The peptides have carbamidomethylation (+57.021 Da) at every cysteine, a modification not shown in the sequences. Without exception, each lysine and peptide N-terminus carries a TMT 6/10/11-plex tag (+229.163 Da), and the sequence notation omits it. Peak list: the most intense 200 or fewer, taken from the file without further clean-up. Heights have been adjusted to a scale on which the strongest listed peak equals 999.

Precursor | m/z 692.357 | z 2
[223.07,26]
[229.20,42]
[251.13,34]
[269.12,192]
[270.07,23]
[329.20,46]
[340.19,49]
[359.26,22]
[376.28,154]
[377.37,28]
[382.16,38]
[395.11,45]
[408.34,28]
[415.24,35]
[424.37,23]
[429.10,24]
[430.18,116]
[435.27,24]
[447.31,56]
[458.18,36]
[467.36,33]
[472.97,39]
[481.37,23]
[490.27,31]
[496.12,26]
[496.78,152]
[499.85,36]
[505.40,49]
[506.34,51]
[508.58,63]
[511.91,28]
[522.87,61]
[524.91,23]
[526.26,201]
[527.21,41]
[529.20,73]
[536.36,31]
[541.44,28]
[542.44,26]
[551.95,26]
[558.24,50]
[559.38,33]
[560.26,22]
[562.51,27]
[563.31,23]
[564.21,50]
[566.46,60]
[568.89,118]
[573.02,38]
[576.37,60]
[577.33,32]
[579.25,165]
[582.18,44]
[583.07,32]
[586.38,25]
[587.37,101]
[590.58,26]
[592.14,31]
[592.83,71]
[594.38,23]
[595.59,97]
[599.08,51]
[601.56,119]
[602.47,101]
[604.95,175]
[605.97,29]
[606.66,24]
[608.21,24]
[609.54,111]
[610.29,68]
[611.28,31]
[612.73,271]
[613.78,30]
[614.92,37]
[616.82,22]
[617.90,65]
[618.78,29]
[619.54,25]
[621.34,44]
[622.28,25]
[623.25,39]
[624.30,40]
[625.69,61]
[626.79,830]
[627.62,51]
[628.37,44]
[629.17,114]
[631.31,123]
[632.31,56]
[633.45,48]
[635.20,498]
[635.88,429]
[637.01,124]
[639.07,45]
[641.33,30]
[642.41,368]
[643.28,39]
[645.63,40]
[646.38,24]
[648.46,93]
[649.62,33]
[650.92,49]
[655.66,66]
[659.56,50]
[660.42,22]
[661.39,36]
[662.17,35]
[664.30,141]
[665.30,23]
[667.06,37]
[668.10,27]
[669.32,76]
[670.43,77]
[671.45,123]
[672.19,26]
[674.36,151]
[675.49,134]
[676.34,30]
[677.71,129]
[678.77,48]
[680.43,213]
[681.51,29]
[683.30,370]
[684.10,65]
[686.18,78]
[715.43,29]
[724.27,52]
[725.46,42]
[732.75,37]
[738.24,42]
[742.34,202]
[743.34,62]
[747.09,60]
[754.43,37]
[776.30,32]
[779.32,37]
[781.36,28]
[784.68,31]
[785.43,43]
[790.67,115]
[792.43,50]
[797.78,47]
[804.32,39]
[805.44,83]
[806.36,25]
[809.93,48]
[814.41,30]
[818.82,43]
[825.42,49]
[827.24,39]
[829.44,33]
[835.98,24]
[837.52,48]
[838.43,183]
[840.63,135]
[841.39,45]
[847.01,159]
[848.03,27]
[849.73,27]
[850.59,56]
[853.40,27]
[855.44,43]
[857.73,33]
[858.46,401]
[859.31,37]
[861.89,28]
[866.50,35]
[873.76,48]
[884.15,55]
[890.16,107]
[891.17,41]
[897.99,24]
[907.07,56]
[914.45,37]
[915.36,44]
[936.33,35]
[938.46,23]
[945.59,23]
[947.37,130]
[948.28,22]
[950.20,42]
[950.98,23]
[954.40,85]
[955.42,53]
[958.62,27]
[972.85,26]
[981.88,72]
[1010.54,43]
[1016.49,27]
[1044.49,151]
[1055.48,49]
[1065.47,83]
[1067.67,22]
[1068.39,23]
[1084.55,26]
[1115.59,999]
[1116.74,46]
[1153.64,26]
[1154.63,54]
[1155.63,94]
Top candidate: VTPDTDWAHL [high]
Elemental formula: C60[13C]4H95N14[15N]O19; Monoisotopic mass: 1382.7033 Da; Precursor neutral mass: 1382.699 Da; Specificity: one end was not made by the enzyme
What each peak is:
* 269.12 = y2
* 329.20 = b1
* 340.19 = y3
* 430.18 = b2
* 526.26 = y4
* 527.21 = y4 isotope
* 624.30 = b4-H2O
* 626.79 = b9 2+
* 641.33 = y5
* 642.41 = b4
* 643.28 = b4 isotope
* 683.30 = p-H2O 2+
* 742.34 = y6
* 858.46 = b6
* 859.31 = b6 isotope
* 954.40 = y8
* 955.42 = y8 isotope
* 1044.49 = b7
* 1055.48 = y9
* 1115.59 = b8
* 1116.74 = b8 isotope

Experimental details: Biological source: Rattus norvegicus. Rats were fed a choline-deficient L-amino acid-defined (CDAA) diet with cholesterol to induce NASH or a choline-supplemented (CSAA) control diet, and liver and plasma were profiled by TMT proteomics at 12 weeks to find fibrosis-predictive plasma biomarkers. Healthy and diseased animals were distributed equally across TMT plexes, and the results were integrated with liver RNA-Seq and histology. Experimental condition: strain: Han Wistar (RjHan:WI); time: 12 weeks on diet; diet: CDAA and CSAA animals mixed in one TMT plex. The peptides result from digestion with trypsin. Fragmentation was carried out by CID, with Orbitrap Fusion Lumos as the instrument. MS2 resolution: low (0.5 m/z tolerance).